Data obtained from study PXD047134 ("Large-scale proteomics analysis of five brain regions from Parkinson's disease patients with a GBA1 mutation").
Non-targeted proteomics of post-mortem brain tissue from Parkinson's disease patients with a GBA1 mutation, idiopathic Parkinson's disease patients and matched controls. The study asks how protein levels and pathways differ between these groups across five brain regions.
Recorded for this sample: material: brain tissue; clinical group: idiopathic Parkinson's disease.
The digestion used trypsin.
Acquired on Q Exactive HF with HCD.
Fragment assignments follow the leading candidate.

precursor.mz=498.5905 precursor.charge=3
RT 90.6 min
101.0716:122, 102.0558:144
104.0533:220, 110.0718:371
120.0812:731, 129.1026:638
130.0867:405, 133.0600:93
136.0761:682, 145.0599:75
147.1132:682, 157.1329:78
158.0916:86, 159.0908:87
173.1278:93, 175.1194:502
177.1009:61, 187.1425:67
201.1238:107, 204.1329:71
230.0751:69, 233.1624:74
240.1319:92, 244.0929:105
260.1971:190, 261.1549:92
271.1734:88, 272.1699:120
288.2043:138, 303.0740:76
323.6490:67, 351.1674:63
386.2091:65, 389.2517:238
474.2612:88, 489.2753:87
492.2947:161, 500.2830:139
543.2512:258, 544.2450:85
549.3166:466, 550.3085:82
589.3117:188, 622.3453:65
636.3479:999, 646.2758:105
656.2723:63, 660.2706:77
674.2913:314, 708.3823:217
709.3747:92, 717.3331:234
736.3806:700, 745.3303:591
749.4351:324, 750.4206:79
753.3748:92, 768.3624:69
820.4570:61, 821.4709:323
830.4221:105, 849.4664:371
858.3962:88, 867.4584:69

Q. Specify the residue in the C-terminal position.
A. Arginine, i.e. R.

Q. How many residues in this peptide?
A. A total of 13 residues.

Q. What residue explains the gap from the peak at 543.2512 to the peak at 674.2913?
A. Observed 131.0401, residue mass 131.0405, matched to methionine (M).

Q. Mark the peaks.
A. 175.1194 y1; 288.2043 y2; 492.2947 y4; 549.3166 y5; 636.3479 y6; 749.4351 y7; 543.2512 b4; 674.2913 b5; 745.3303 b6; 158.0916 y1-NH3; 271.1734 y2-NH3; 102.0558 a1; 717.3331 a6; 101.0716 immonium Q; 104.0533 immonium M; 120.0812 immonium F

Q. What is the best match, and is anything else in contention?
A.
#1 EREQMAISGGFIR (0.99)

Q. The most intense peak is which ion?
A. The ion y6 accounts for m/z 636.3479: the last 6 residues (SGGFIR), charge 1+.

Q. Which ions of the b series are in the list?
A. b4, b5 and b6.

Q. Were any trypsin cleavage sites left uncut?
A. Missed cleavage count: 1; located after R2.